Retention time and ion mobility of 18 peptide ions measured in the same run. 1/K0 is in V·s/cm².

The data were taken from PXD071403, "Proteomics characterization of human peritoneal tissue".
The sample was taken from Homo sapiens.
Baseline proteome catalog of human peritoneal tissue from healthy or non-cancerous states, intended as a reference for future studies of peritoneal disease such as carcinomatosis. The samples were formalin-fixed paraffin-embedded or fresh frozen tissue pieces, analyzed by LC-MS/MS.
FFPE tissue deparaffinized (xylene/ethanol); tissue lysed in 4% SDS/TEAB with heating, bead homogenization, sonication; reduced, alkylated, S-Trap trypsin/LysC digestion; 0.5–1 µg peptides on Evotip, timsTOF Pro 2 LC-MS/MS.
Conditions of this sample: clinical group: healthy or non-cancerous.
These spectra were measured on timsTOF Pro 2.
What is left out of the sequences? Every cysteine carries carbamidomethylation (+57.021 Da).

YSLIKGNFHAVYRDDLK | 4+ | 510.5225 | 35.3 min | 0.830
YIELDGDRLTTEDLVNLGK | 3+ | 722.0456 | 64.3 min | 0.961
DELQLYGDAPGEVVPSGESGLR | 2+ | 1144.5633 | 59.4 min | 1.228
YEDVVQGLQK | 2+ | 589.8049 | 29.4 min | 0.916
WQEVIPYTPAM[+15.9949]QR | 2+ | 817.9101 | 46.3 min | 1.054
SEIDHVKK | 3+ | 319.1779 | 3.4 min | 0.680
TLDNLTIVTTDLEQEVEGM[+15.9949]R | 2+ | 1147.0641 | 80.2 min | 1.244
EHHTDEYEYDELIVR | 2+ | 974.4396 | 37.6 min | 1.148
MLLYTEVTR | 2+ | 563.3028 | 43.6 min | 0.910
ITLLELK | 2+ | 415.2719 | 59.1 min | 0.805
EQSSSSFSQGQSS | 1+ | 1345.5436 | 9.6 min | 1.512
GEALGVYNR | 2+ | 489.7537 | 18.8 min | 0.837
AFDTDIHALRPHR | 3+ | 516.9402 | 22.3 min | 0.859
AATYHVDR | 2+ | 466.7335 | 5.2 min | 0.828
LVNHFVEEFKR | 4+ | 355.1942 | 28.8 min | 0.717
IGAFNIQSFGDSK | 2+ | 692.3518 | 55.7 min | 0.976
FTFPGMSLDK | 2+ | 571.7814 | 61.1 min | 0.863
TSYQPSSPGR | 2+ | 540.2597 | 7.7 min | 0.847